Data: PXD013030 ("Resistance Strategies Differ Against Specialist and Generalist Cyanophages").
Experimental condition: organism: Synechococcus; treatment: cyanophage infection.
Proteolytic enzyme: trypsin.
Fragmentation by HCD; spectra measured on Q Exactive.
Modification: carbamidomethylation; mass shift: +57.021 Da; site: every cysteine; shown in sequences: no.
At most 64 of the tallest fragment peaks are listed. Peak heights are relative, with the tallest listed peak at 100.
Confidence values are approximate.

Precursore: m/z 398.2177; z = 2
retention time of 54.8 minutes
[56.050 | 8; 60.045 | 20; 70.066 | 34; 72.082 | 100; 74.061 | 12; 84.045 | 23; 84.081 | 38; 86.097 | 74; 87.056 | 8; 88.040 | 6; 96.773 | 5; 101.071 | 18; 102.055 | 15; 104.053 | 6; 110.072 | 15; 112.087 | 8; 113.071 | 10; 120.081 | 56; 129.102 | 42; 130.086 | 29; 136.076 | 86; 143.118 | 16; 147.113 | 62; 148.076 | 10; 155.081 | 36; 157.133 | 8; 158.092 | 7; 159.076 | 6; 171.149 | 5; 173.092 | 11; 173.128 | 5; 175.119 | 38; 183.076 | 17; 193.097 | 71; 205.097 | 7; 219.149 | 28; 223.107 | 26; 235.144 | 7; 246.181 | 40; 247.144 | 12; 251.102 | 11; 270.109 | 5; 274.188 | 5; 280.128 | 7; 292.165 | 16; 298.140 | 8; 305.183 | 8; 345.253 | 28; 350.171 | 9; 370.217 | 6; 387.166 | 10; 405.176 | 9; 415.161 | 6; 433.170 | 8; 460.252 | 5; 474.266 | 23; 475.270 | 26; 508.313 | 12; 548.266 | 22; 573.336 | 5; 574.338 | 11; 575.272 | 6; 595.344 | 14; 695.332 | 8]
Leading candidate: EASYVVK
Confidence in the match: high, 99%
Elemental formula: C36H58N8O12 | Theoretical neutral mass: 794.4174 Da | Precursor error: +4.3 ppm | Intensity explained: 43% | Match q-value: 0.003 | Order not shown by the fragments: E1-A2
Matched peaks:
mz,ion
60.045,imm(S)
72.082,imm(V)
84.045,imm(E-H2O)
84.081,imm(K-NH3)
102.055,a1
129.102,y1-H2O
130.086,y1-NH3
136.076,imm(Y)
147.113,y1
173.092,a2
183.076,b2-H2O
246.181,y2
270.109,b3-H2O
345.253,y3
350.171,internal SYV
433.170,b4-H2O
508.313,y4
595.344,y5